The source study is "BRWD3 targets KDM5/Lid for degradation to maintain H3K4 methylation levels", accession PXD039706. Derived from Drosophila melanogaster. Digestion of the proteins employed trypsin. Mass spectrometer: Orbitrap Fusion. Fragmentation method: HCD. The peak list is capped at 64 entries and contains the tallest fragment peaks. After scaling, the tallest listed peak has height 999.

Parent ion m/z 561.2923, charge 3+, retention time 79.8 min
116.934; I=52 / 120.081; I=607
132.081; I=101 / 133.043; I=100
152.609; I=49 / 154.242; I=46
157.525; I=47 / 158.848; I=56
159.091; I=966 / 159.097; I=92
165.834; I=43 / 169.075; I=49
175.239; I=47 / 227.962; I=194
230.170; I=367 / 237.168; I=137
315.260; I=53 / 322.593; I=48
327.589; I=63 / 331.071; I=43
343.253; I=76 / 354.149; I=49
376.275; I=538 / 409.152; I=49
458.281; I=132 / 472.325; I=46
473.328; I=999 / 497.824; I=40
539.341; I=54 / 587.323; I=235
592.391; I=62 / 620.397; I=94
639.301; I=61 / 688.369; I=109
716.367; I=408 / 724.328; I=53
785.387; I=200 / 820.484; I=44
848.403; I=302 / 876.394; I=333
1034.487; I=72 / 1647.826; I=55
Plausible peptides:
- [+229.1629]-LDEEC[+57.0215]WFPK[+229.1629] (prob. 99%)
Mods: a TMT 6/10/11-plex tag on the N-terminus, carbamidomethylation on C5 and a TMT 6/10/11-plex tag on K9
Formula: C72[13C]8H118N14[15N]2O21S
Theoretical neutral mass: 1680.8587 Da
Precursor error: -2.2 ppm
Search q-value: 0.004
Precursor neutral mass: 1680.855 Da
Termini: one end was not made by the enzyme
Marked peaks: [(120.081, "Imm-F"), (133.043, "Imm-C(cam)"), (159.091, "Imm-W"), (230.170, "intact tag"), (237.168, "y2^2"), (315.260, "a1"), (343.253, "b1"), (376.275, "y1"), (458.281, "b2"), (473.328, "y2"), (587.323, "b3"), (620.397, "y3"), (688.369, "a4"), (716.367, "b4"), (848.403, "a5"), (876.394, "b5")]